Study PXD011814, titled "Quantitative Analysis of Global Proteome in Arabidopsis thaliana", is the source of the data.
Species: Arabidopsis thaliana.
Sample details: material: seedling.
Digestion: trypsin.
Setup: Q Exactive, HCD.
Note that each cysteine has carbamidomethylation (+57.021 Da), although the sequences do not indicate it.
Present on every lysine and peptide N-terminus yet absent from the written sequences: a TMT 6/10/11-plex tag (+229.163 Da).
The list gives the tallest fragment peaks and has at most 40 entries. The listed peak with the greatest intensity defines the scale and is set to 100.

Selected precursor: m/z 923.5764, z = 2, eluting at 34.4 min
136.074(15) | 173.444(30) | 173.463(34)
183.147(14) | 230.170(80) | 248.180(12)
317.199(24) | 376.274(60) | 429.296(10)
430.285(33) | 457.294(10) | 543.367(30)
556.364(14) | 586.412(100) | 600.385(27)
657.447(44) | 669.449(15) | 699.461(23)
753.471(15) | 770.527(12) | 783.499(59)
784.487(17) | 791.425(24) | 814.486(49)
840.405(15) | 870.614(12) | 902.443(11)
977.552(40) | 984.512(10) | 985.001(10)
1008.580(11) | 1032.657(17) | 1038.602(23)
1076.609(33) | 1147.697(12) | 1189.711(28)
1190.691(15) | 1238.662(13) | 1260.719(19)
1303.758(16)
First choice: SLLGVDYVIAPLK
Certainty: 0.99
Modified residues: only the fixed ones; Monoisotopic mass: 1845.1381 Da; Backbone bonds with an ion: 11 of 12; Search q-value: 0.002
Peak identities:
136.074(15) "Y immonium" | 173.444(30) "n/a" | 173.463(34) "n/a"
183.147(14) "n/a" | 230.170(80) "intact tag" | 248.180(12) "n/a"
317.199(24) "b1" | 376.274(60) "y1" | 429.296(10) "n/a"
430.285(33) "b2" | 457.294(10) "n/a" | 543.367(30) "b3"
556.364(14) "n/a" | 586.412(100) "y3" | 600.385(27) "b4"
657.447(44) "y4" | 669.449(15) "n/a" | 699.461(23) "b5"
753.471(15) "n/a" | 770.527(12) "y5" | 783.499(59) "n/a"
784.487(17) "n/a" | 791.425(24) "n/a" | 814.486(49) "b6"
840.405(15) "n/a" | 870.614(12) "n/a" | 902.443(11) "n/a"
977.552(40) "b7" | 984.512(10) "n/a" | 985.001(10) "n/a"
1008.580(11) "n/a" | 1032.657(17) "y7" | 1038.602(23) "n/a"
1076.609(33) "b8" | 1147.697(12) "y8" | 1189.711(28) "b9"
1190.691(15) "n/a" | 1238.662(13) "n/a" | 1260.719(19) "b10"
1303.758(16) "y10"